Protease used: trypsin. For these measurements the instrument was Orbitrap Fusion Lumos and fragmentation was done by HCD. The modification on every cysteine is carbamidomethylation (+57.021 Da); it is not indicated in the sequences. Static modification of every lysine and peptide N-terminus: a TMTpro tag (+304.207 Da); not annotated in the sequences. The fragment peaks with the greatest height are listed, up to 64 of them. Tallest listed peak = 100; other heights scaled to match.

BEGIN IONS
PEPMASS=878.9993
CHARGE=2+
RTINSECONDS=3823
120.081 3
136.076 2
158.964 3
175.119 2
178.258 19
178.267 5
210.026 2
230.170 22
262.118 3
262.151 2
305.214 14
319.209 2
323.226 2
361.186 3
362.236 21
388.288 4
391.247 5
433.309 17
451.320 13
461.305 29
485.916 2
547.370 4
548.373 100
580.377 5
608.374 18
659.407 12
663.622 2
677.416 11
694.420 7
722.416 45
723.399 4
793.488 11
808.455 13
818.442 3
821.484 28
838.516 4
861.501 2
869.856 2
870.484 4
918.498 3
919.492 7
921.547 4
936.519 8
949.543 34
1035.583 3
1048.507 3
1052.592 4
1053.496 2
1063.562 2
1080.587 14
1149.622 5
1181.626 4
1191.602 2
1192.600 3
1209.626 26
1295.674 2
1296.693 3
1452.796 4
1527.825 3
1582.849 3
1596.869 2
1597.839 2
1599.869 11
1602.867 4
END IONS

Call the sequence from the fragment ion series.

Precursor m/z = 878.9993, charge = 2+, neutral mass = 1755.984 Da.

y series, C-terminal residue first, counted from water plus a proton (19.018):
y1 451.320: +432.302 = K(+304.21)
y2 548.373: +97.053 = P
y3 677.416: +129.043 = E
y4 808.455: +131.039 = M
y5 936.519: +128.064 = Q
y6 1035.583: +99.064 = V
y7 1149.622: +114.039 = N
y8 1296.693: +147.071 = F
From the final y ion to the whole peptide (MH+): 460.30 = a gap that could be R, or G + V, after taking off the terminal +304.21

In the b series, reading runs from the N-terminus and begins at a proton (1.007):
b1 362.236: +361.229 = G with the terminal +304.21
b2 461.305: +99.069 = V
b3 608.374: +147.069 = F
b4 722.416: +114.042 = N
b5 821.484: +99.068 = V
b6 949.543: +128.059 = Q
b7 1080.587: +131.044 = M
b8 1209.626: +129.039 = E
Delta mass, final b ion to full peptide (MH+ minus water): 529.35 = a gap that could be K(+304.21) + P

Matched to GVFNVQMEPK, 1755.984 Da calc.

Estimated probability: 99%
Peak assignments: 120.081 imm. F | 262.118 int FN | 305.214 tag ion | 361.186 int VFN | 362.236 b1 | 433.309 a2 | 451.320 y1 | 461.305 b2 | 548.373 y2 | 580.377 a3 | 608.374 b3 | 659.407 y3-18 | 677.416 y3 | 694.420 a4 | 722.416 b4 | 793.488 a5 | 808.455 y4 | 821.484 b5 | 870.484 parent-17(2+) | 918.498 y5-18 | 919.492 y5-17 | 921.547 a6 | 936.519 y5 | 949.543 b6 | 1035.583 y6 | 1052.592 a7 | 1063.562 b7-17 | 1080.587 b7 | 1149.622 y7 | 1181.626 a8 | 1192.600 b8-17 | 1209.626 b8 | 1296.693 y8